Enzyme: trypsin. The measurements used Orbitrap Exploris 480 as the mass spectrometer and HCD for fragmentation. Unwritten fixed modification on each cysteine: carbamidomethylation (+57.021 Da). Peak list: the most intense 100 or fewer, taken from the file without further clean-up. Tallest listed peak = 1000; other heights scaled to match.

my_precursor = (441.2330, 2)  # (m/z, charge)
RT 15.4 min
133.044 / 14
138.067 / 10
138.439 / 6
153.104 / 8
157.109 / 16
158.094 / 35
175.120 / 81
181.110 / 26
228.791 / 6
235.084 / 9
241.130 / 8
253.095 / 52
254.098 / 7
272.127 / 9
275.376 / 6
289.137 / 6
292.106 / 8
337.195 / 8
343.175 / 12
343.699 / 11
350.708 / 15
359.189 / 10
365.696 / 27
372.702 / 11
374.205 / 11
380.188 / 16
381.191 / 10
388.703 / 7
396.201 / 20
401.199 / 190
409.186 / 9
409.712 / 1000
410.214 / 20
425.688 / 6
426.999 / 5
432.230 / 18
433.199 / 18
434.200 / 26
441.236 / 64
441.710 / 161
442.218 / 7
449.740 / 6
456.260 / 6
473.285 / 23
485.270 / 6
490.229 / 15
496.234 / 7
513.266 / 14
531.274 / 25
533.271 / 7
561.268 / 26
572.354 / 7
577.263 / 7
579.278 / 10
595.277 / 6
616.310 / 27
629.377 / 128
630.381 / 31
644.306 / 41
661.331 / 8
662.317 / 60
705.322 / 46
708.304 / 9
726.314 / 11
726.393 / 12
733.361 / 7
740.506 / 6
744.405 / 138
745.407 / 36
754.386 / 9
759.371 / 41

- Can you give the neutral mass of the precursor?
  A neutral mass of 880.451 Da follows from (m/z − 1.00728) × 2.

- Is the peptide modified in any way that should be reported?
  Negative.

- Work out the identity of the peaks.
  y1 +R	175.120
y4 +INA	473.285
y5 +V	572.354
y6 +G	629.377
y7 +D	744.405
y7²⁺	372.702
b2 +HD	253.095
b4 +GV	409.186
y1-H2O	157.109
y1-NH3	158.094
y3-NH3	343.175
y4-NH3	456.260
y7-H2O	726.393
b2-H2O	235.084
b3-H2O	292.106
a4	381.191
p-H2O²⁺	432.230
p²⁺	441.236
int. DGV	272.127
b2 isotope	254.098
y6 isotope	630.381
y7 isotope	745.407

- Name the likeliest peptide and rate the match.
  HDGVINAR, probability 98%

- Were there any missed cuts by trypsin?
  The peptide contains none.

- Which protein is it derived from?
  Serine/threonine-protein kinase RIO3 (LOC113503675, A0A7E5WN18), residues 165 to 172.

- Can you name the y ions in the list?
  y1, y4, y5, y6 and y7.